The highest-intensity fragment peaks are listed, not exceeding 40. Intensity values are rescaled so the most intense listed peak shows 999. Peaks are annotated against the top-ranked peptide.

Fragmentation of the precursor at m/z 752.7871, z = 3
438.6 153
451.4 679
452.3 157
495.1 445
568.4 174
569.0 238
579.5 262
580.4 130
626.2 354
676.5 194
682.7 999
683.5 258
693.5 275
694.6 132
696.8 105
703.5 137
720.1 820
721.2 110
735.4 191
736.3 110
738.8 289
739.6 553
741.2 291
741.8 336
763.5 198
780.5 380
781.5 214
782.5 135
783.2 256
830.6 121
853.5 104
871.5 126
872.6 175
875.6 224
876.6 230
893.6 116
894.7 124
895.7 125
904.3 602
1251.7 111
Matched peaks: 451.4 [y1] | 452.3 [y1 13C] | 495.1 [b7^2] | 568.4 [b8^2] | 579.5 [y2] | 580.4 [y2 13C] | 626.2 [b9^2] | 676.5 [y3-17] | 682.7 [b10^2] | 693.5 [y3] | 694.6 [y3 13C] | 763.5 [y4-17] | 780.5 [y4] | 781.5 [y4 13C] | 830.6 [b13-18^2] | 875.6 [b6] | 876.6 [y13^2 or y5-17] | 893.6 [y5] | 894.7 [b14-18^2] | 1251.7 [y8-17]
Best hit: (tmtpro)-SLGSLILFDILSNQK(tmtpro) [confident]
Modified residues: a TMTpro tag on the N-terminus and a TMTpro tag on K15
Elemental formula: C91[13C]14H176N20[15N]4O29
Theoretical neutral mass: 2255.3386 Da
Mass error: +0.4 ppm
Matched intensity: 52%
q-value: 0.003
Observed mass: 2255.339 Da
Cleavage: one end was not made by the enzyme
Residues the ladder does not order: S1-I6

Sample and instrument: The sample under study is from Homo sapiens. The digestion used trypsin. Mass spectrometer: Orbitrap Fusion Lumos. Fragmentation method: CID. The fragment scans are low resolution (about ±0.5 m/z).